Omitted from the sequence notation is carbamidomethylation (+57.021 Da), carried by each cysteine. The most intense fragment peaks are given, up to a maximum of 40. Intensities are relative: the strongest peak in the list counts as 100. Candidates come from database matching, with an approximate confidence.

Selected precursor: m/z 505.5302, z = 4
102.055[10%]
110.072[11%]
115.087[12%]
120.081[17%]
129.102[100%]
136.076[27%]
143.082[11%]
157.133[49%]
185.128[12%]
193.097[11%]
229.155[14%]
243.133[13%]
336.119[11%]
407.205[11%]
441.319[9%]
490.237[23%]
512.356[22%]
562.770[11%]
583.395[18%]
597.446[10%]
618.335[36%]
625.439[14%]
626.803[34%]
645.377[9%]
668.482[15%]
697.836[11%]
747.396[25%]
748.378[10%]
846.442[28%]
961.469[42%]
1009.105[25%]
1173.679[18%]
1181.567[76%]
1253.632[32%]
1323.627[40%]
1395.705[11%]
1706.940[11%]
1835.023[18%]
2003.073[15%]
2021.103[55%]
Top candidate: ALKKALAAAGYDVEKNNSR
Match probability: 99%
Molecular formula: C87H147N27O28 | Theoretical neutral mass: 2018.0909 Da | Backbone bonds with an ion: 11 of 18 | Precursor neutral mass: 2018.092 Da
Peak labels:
- 490.237: y4
- 618.335: y5
- 846.442: y7
- 961.469: y8
- 562.770: y9²⁺
- 626.803: y11²⁺
- 1323.627: y12
- 697.836: y13²⁺
- 185.128: b2
- 441.319: b4
- 512.356: b5
- 625.439: b6
- 157.133: a2
- 597.446: a6
- 115.087: int. AA-CO
- 143.082: int. AA
- 336.119: int. GYD
- 102.055: immonium E
- 136.076: immonium Y

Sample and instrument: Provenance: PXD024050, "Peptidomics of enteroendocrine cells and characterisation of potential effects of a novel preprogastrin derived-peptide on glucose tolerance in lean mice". Sample species: Mus musculus. The analysis was done without digesting the sample with a protease. Acquisition instrument: Q Exactive.